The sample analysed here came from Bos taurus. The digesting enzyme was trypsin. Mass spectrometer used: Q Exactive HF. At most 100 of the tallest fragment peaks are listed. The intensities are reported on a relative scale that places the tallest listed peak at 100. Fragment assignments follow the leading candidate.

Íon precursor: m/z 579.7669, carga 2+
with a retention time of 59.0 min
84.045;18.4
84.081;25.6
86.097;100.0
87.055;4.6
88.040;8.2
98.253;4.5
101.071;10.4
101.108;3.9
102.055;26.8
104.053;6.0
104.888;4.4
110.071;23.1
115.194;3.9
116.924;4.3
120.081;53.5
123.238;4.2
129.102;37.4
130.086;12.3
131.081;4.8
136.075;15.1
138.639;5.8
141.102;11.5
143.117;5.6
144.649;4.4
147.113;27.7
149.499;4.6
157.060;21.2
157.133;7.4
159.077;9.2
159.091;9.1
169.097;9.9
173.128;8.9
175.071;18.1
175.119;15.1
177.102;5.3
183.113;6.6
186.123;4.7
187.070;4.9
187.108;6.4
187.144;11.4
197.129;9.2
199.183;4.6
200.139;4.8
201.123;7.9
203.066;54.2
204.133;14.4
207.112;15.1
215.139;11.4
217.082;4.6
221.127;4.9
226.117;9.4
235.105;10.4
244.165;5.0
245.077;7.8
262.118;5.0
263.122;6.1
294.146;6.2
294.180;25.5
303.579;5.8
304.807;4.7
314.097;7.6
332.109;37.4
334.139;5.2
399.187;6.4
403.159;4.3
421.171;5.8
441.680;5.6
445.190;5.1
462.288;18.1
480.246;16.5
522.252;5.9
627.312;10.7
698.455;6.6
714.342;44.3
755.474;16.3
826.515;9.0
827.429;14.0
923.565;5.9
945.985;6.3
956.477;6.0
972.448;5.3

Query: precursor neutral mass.
M = (m/z − 1.00728) × 2 = 1157.519 Da.

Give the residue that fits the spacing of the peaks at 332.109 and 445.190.
Difference 113.081, in line with leucine or isoleucine (L/I) (residue mass 113.084).

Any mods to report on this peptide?
None to report.

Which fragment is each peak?
147.113: y1 +K
294.180: y2 +F
480.246: y4 +AD
627.312: y5 +F
714.342: y6 +S
827.429: y7 +I
956.477: y8 +E
203.066: b2 +SD
332.109: b3 +E
445.190: b4 +I
129.102: y1-H2O
130.086: y1-NH3
314.097: b3-H2O
175.071: a2
159.077: AD-CO internal
173.128: IS-CO internal
183.113: IS-H2O internal
187.070: AD internal
201.123: IS internal
217.082: DE-CO internal
245.077: DE internal
334.139: FAD internal
421.171: SFAD internal
84.045: imm E-H2O
84.081: imm K-NH3
86.097: imm L/I
88.040: imm D
101.108: imm K
102.055: imm E
120.081: imm F

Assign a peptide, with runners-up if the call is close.
SDEISFADFK
Chance of being right: 99%
Probable co-eluting peptide: FSPAGPILSIR, 2+, precursor 579.34. Ions: y1 175.119, y6 698.455, y7 755.474, y8 826.515, y9 923.565